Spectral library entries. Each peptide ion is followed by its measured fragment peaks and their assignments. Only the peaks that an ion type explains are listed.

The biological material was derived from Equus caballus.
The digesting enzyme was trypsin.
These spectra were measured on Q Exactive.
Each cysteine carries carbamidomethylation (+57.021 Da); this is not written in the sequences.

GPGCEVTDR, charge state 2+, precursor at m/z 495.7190
mass=133.043, height=15 = immonium C(cam)
mass=155.082, height=69 = b2
mass=157.109, height=3 = y1-18
mass=158.093, height=12 = y1-17
mass=175.119, height=100 = y1
mass=184.108, height=3 = a3
mass=190.064, height=3 = internal GC-28
mass=194.093, height=4 = b3-18
mass=199.072, height=3 = internal TD-18
mass=212.103, height=22 = b3
mass=217.082, height=4 = internal TD
mass=218.059, height=8 = internal GC
mass=262.086, height=3 = internal CE-28
mass=273.119, height=7 = y2-17
mass=290.081, height=7 = internal CE
mass=290.146, height=6 = y2
mass=315.112, height=8 = internal PGC
mass=344.140, height=4 = a4
mass=347.102, height=11 = internal GCE
mass=372.134, height=4 = b4
mass=374.167, height=9 = y3-17
mass=389.148, height=4 = internal CEV
mass=391.193, height=25 = y3
mass=444.156, height=4 = internal PGCE
mass=490.262, height=41 = y4
mass=601.294, height=9 = y5-18
mass=619.305, height=41 = y5
mass=779.335, height=25 = y6
mass=819.332, height=3 = y7-17
mass=836.357, height=87 = y7
Est. probability: 99%

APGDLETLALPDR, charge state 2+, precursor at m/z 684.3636
mass=141.102, height=41 = a2
mass=158.093, height=5 = y1-17
mass=169.097, height=25 = b2
mass=175.119, height=83 = y1
mass=198.124, height=8 = a3
mass=226.119, height=11 = b3
mass=270.108, height=100 = internal PGD
mass=341.146, height=31 = b4
mass=370.172, height=28 = y3-17
mass=383.194, height=21 = internal PGDL
mass=387.199, height=47 = y3
mass=500.281, height=27 = y4
mass=512.235, height=19 = internal PGDLE
mass=571.320, height=37 = y5
mass=785.452, height=62 = y7
mass=896.481, height=11 = y8-18
mass=914.494, height=48 = y8
mass=1027.576, height=27 = y9
mass=1142.603, height=13 = y10
mass=1199.626, height=35 = y11
Est. probability: 99%

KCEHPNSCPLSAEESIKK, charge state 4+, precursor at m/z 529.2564
mass=130.086, height=98 = y1-17
mass=133.043, height=36 = immonium C(cam)
mass=147.113, height=90 = y1
mass=257.196, height=37 = y2-18
mass=275.208, height=93 = y2
mass=280.165, height=26 = internal PLS-18
mass=281.125, height=18 = internal PNS-18
mass=298.175, height=22 = internal PLS
mass=299.134, height=32 = internal PNS
mass=328.114, height=29 = internal EES-18
mass=346.124, height=19 = internal EES
mass=427.138, height=16 = internal CEH
mass=459.167, height=39 = internal PNSC
mass=475.325, height=49 = y4
mass=555.235, height=100 = b4
mass=586.355, height=19 = y5-18
mass=604.367, height=43 = y5
mass=733.409, height=65 = y6
mass=804.445, height=43 = y7
mass=891.478, height=70 = y8
mass=1013.394, height=22 = b8
Est. probability: 99%